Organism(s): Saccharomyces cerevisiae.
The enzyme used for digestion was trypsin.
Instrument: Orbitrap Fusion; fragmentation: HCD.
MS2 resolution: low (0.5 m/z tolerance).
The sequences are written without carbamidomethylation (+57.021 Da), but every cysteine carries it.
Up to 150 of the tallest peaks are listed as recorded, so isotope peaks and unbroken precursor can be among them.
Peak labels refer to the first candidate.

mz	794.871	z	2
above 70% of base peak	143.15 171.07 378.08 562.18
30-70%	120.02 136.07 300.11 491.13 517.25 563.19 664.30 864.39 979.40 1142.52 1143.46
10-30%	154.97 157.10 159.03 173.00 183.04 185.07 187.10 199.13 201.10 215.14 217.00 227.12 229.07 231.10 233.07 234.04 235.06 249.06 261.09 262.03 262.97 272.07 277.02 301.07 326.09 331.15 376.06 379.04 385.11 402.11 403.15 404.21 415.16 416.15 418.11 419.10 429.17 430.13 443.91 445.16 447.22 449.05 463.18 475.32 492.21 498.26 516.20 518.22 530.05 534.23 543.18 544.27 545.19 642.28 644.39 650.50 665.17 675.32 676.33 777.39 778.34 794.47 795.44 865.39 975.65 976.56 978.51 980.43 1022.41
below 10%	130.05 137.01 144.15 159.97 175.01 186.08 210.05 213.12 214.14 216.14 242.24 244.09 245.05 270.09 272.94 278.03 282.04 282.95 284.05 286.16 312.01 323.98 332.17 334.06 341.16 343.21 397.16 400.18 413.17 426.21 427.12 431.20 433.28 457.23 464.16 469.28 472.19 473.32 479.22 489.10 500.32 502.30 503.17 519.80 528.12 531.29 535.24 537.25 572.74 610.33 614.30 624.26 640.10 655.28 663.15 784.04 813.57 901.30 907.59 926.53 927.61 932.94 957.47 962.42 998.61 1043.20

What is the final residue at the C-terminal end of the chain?
Arginine (R)

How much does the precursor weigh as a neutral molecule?
The expression (m/z − 1.00728) × 2 evaluates to 1587.727 Da.

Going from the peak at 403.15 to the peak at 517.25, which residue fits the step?
Gap: 114.10 | Match: asparagine (N) | Residue mass: 114.04

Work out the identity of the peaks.
y1+ +R[+10.0083] 185.07 | y3+ +MS 403.15 | y4+ +N 517.25 | y5+ +F 664.30 | y6+ +L 777.39 | y7+ +S 864.39 | y8+ +D 979.40 | y9+ +Y 1142.52 | b2+ +GI 171.07 | b3+ +E 300.11 | b4+ +F 447.22 | b5+ +Y 610.33 | y3-H2O+ 385.11 | y8-NH3+ 962.42 | b3-H2O+ 282.04 | b4-H2O+ 429.17 | a2+ 143.15 | y2+ or a3+ 272.07 | Imm-F 120.02 | Imm-Y 136.07 | y4+ isotope 518.22 | y5+ isotope 665.17 | y7+ isotope 865.39 | y8+ isotope 980.43 | y9+ isotope 1143.46

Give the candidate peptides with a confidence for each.
* GIEFYDSLFNMSR[+10.0083]: near certain, 99%

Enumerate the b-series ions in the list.
b2, b3, b4 and b5.

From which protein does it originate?
Vacuolar-sorting protein BRO1 (BRO1, P48582), residues 684 to 696.

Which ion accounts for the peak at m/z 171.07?
Ion: b2+. m/z: 171.07. Corresponds to the first 2 residues (GI), charge 1+.

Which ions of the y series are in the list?
y1, y3, y4, y5, y6, y7, y8 and y9.